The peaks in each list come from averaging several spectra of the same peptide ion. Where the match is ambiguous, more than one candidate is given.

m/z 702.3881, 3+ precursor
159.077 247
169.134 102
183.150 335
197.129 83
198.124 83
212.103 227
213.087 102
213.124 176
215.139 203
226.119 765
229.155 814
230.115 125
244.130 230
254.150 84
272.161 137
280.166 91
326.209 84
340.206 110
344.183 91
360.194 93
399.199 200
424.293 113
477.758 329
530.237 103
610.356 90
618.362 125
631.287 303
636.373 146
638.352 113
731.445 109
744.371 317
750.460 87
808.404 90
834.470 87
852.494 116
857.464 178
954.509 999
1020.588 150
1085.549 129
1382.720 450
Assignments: 159.077 b2; 197.129 int(IT-H2O); 198.124 int(PQ-CO); 215.139 int(IT); 226.119 int(PQ); 244.130 y2-H2O; 254.150 b3-H2O; 272.161 b3; 399.199 y3; 477.758 y8²⁺; 530.237 y4; 610.356 b6; 631.287 y5; 636.373 int(PQILPS); 744.371 y6; 954.509 y8; 1085.549 y9; 1382.720 y12
Rank 1: SALPQILPSLMPLITMHDK
Confidence: confident
Residues the ladder does not order: S1-A2, P4-I6, P8-L10, P12-L13, H17-K19

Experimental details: Sample species: Escherichia coli. Fragment ions were generated by HCD.